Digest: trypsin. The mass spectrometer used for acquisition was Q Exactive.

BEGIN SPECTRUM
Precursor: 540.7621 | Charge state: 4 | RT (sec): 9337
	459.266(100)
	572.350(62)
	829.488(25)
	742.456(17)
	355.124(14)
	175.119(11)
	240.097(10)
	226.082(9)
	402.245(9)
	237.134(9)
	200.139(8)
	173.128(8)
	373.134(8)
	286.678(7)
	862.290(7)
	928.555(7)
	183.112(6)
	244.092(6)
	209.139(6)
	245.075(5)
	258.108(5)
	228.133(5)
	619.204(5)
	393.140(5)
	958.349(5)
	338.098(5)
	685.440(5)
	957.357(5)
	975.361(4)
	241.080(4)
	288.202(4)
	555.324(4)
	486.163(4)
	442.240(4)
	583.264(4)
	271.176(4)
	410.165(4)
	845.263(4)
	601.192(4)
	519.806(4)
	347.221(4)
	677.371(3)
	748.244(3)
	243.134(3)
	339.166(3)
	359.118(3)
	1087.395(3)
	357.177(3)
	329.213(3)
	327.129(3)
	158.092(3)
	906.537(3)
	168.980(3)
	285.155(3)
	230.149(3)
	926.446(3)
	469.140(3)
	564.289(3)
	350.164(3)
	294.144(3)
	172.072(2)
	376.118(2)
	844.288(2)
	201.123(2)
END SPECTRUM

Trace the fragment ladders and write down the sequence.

Given a precursor m/z of 540.7621 and a charge of 4+, the neutral mass equals 2159.019 Da.

y-ion series, C-terminus onward, starting at 19.018 (water plus a proton):
y1 175.119: +156.101 = R
y2 288.202: +113.083 = L/I
y3 402.245: +114.043 = N
y4 459.266: +57.021 = G
y5 572.350: +113.084 = L/I
y6 685.440: +113.090 = L/I
y7 742.456: +57.016 = G
y8 829.488: +87.032 = S
y9 928.555: +99.067 = V
The whole peptide (MH+) lies 1231.47 above the last y ion, matching residues not identified by this step

b fragments, read from the N-terminus, starting with one proton (1.007):
b2 244.092: +243.085 = maybe D + Q, or E + N, or G + W; order not shown
b3 373.134: +129.042 = E
b5 619.204: +246.070 = maybe D + M; order not shown
b6 748.244: +129.040 = E
b7 862.290: +114.046 = N
b8 975.361: +113.071 = L/I

Between the cleavages of b 975.361 and y 928.555, by the precursor mass: 257.12 = maybe A + W, or E + K, or E + Q; order not shown

From these steps alone: [243.085]E[246.070]ENL[257.12]VSGLLGNLR. Mass does not tell L from I, so L stands for either.

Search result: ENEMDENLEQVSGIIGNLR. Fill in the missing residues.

243.085 = EN (calculated 243.086)
246.070 = MD (calculated 246.067)
257.12 = EQ (calculated 257.101)
The whole peptide comes to 2159.016 Da, against 2159.019 measured.

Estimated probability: 99%
Peak annotations:
175.119  y1
288.202  y2
402.245  y3
459.266  y4
572.350  y5
286.678  y5++
685.440  y6
742.456  y7
829.488  y8
928.555  y9
244.092  b2
373.134  b3
619.204  b5
748.244  b6
862.290  b7
975.361  b8
158.092  y1-NH3
271.176  y2-NH3
442.240  y4-NH3
555.324  y5-NH3
519.806  y10-H2O++
226.082  b2-H2O
355.124  b3-H2O
486.163  b4-H2O
601.192  b5-H2O
845.263  b7-NH3
957.357  b8-H2O
958.349  b8-NH3
1087.395  b9-NH3
172.072  int. GN
200.139  int. NL-CO
228.133  int. NL
240.097  int. EQ-H2O
243.134  int. LE
245.075  int. DE
258.108  int. EQ
285.155  int. IGN
339.166  int. ENL-H2O
357.177  int. ENL
359.118  int. DEN
376.118  int. EMD